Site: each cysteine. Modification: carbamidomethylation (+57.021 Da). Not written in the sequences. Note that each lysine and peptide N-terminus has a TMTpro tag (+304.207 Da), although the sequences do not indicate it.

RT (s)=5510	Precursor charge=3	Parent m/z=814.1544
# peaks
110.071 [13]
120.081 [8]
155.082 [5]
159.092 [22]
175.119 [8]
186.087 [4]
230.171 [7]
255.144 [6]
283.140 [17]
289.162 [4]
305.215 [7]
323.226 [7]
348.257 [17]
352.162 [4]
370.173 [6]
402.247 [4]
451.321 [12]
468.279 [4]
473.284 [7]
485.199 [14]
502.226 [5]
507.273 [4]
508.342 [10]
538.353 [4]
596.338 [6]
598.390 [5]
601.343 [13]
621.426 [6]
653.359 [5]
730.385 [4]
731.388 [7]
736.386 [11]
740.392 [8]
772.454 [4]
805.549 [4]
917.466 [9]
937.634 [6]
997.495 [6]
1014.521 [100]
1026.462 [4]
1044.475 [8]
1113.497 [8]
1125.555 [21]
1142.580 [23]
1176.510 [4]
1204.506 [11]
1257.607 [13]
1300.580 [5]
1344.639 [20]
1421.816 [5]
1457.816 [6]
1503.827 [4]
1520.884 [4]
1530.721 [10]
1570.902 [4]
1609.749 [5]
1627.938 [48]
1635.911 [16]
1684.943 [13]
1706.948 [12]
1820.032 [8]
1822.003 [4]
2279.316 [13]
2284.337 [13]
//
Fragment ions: y1 +K (451.321) | y2 +G (508.342) | y3 +L (621.426) | y5 +AL (805.549) | y11 (1503.827) | b3 +SLK (937.634) | b7 (1421.816) | b8 +V (1520.884) | b9 +D (1635.911) | b10 +A (1706.948) | b11 +L (1820.032) | whole tag (305.215)
Best candidate: SLKPEEEVDALLGK (90%)
PTMs: only the fixed ones; Precursor mass error: +0.3 ppm; From protein: Synaptotagmin-2 (Syt2, P29101); Organism: Rattus norvegicus; Precursor neutral mass: 2439.441 Da; Termini: one end was not made by the enzyme; Order taken from the database: S1-K3, P4-E7

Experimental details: The sample was taken from Rattus norvegicus. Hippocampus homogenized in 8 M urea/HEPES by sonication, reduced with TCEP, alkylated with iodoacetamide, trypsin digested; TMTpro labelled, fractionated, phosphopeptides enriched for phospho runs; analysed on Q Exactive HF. Sample details: material: hippocampus; time: young adult (8 weeks old at start); tmt mix: ethanol gavage and water gavage rats; fraction: 3. Digestion: trypsin. The data come from Q Exactive HF.